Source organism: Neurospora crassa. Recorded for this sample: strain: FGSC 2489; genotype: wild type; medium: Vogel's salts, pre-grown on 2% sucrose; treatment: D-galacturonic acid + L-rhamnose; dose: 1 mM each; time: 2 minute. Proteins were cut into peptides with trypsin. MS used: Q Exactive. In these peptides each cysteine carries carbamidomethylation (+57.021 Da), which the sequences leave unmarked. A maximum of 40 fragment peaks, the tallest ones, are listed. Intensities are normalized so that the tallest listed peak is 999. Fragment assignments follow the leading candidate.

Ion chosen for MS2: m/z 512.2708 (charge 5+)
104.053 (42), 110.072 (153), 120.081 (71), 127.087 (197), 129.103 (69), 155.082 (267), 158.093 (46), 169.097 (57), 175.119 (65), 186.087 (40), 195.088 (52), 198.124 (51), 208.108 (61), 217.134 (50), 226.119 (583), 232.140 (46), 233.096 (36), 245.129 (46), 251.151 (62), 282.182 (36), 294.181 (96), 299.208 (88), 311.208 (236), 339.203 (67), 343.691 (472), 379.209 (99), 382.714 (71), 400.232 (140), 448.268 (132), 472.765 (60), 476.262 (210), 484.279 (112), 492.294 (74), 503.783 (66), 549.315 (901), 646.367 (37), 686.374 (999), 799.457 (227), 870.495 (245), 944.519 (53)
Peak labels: 944.519 [y8], 472.765 [y8^2], 129.103 [y1-18], 104.053 [M immonium], 110.072 [H immonium], 120.081 [F immonium]
Assignment: TSHTTNKVPFIMANAPEGWSLKK (0.60)